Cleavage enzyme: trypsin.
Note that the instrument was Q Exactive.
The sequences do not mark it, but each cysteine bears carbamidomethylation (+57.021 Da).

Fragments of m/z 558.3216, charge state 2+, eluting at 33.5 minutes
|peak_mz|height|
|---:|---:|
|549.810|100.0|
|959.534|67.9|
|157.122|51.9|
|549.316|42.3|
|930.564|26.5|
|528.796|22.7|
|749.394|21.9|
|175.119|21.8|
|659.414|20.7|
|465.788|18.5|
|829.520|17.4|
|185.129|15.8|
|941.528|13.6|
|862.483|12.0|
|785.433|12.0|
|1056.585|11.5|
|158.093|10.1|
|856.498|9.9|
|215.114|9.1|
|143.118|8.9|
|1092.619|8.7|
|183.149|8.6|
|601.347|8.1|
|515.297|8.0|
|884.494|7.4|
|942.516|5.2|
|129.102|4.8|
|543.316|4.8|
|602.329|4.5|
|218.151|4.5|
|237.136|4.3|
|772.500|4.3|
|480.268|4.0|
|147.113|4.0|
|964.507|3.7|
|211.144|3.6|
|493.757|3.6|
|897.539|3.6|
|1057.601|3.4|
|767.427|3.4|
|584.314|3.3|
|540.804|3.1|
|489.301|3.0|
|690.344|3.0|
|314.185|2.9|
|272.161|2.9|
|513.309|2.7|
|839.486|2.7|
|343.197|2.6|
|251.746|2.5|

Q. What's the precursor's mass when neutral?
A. In daltons, 1114.629, from (m/z − 1.00728) × 2.

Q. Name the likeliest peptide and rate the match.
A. RPIFSPSVGR
Probability correct: 99%
Other possibilities: none

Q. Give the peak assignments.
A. prec-NH3++ = 549.81, y9+ = 959.53, prec-H2O++ = 549.32, y7+ = 749.39, y1+ = 175.12, b9+ = 941.53, y8+ = 862.48, b7+ = 785.43, y1-NH3+ = 158.09, y2-NH3+ = 215.11, int(PI-CO) = 183.15, b5+ = 601.35, y5+ = 515.30, b8+ = 884.49, y9-NH3+ = 942.52, y6+ = 602.33, b2-NH3+ = 237.14, y9++ = 480.27, int(PI) = 211.14, b7-H2O+ = 767.43, b5-NH3+ = 584.31, y3-NH3+ = 314.19